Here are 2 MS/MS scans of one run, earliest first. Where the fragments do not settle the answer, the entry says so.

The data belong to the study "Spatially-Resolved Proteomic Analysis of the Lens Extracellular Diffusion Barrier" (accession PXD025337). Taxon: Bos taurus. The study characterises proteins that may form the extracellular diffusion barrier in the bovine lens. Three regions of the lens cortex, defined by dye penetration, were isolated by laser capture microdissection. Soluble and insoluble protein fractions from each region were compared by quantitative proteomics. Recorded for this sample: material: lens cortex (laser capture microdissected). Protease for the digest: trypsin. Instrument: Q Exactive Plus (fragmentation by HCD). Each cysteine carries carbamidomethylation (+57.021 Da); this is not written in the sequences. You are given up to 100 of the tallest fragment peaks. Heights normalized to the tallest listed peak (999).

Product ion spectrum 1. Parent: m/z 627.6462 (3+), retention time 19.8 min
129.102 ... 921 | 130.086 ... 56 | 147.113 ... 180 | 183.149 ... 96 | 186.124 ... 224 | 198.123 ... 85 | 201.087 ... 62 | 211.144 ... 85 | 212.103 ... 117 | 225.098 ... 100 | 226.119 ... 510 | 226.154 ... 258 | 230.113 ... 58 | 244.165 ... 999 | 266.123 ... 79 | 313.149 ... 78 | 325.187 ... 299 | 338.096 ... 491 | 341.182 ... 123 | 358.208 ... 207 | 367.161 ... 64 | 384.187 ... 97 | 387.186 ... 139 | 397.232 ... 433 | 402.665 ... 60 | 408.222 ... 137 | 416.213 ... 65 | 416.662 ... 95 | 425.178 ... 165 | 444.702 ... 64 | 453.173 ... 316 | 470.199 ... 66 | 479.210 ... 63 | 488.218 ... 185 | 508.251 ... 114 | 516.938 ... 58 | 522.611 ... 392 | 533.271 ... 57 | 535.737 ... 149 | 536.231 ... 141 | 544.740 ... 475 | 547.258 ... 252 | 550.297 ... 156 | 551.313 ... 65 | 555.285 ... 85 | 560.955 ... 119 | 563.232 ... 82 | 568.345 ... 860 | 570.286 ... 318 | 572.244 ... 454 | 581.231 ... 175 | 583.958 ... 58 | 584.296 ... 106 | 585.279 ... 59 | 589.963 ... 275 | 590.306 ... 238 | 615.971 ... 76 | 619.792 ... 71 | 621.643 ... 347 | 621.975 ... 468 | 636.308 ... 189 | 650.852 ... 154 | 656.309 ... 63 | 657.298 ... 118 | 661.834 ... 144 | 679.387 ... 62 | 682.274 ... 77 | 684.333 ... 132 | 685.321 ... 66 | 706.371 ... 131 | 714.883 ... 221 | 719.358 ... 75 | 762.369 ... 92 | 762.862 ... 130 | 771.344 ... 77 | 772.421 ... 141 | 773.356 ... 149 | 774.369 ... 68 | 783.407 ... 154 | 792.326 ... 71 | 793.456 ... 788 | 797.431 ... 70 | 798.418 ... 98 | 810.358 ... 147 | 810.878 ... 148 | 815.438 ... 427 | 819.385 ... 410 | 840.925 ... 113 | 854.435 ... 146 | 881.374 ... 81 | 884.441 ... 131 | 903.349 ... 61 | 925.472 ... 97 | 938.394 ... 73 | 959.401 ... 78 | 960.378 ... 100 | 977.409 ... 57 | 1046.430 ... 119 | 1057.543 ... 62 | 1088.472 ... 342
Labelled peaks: no ion series assigned
Candidate: no confident match

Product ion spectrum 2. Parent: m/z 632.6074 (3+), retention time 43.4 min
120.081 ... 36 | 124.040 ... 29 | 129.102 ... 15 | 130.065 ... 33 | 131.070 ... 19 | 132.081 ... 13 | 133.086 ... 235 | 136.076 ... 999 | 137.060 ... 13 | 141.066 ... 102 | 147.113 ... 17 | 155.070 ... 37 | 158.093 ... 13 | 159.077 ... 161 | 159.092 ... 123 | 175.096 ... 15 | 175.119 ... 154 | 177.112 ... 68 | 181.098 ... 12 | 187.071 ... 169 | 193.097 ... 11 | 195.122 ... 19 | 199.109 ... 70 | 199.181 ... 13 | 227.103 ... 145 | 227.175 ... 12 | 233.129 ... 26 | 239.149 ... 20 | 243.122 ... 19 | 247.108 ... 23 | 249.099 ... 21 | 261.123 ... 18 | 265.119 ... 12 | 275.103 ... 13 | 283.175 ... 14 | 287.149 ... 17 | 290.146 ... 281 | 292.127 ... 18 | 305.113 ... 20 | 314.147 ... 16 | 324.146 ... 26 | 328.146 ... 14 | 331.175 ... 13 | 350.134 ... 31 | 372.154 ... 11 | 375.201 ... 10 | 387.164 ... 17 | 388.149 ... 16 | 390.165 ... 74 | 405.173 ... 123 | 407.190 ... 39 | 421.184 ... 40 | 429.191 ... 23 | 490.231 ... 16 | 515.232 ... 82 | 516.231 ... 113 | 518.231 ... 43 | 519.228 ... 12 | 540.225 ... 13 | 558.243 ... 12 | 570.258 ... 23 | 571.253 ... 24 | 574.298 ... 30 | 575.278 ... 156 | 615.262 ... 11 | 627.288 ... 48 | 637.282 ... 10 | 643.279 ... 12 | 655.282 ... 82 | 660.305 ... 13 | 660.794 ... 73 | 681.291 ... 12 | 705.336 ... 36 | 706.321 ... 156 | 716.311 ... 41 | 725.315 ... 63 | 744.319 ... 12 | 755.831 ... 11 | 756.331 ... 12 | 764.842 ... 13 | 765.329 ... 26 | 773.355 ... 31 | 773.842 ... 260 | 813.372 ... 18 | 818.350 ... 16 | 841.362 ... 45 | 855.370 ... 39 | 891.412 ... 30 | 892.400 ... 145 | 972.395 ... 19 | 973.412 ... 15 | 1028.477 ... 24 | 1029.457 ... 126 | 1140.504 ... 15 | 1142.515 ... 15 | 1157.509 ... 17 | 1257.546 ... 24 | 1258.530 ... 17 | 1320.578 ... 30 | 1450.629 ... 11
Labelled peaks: no ion series assigned
Candidate: unidentified